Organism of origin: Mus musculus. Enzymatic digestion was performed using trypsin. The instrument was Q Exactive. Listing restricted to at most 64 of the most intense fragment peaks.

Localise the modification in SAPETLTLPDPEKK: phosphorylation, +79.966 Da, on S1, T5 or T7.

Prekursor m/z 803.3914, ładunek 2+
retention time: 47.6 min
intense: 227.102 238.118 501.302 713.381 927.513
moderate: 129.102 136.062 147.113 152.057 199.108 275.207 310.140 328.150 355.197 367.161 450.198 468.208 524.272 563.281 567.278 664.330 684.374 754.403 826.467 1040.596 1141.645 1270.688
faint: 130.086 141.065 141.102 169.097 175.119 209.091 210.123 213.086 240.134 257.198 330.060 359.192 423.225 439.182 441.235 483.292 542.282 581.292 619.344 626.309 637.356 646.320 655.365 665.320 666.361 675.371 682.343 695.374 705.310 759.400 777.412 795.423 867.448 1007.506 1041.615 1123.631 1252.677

It is S1, and not T5, that fits y12(2+) at 684.374, y10 at 1141.645 and y11 at 1270.688. The assignment to S1 agrees with y8 at 927.513, y10 at 1141.645 and y11 at 1270.688, while the assignment to T7 does not. The modification is assigned to S1: S(ph)APETLTLPDPEKK.

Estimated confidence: 0.99
Fragment annotation: 129.102 [y1-H2O], 130.086 [y1-NH3], 141.065 [b2-H3PO4], 141.102 [int AP-CO], 147.113 [y1], 169.097 [int AP], 199.108 [int PE-CO], 209.091 [int PE-H2O], 213.086 [int PD], 227.102 [int PE], 238.118 [b3-H3PO4], 257.198 [y2-H2O], 275.207 [y2], 310.140 [int PDP], 328.150 [int PET], 355.197 [int PEK], 367.161 [b4-H3PO4], 423.225 [int LPDP], 439.182 [int PDPE], 441.235 [int PETL], 468.208 [b5-H3PO4], 483.292 [y4-H2O], 501.302 [y4], 542.282 [int PETLT], 567.278 [int PDPEK], 581.292 [b6-H3PO4], 655.365 [int PETLTL], 675.371 [y12-H2O(2+)], 682.343 [b7-H3PO4], 684.374 [y12(2+)], 695.374 [y6-H2O], 713.381 [y6], 754.403 [prec-H3PO4(2+)], 795.423 [b8-H3PO4], 826.467 [y7], 927.513 [y8], 1007.506 [b10-H3PO4], 1040.596 [y9], 1123.631 [y10-H2O], 1141.645 [y10], 1252.677 [y11-H2O], 1270.688 [y11]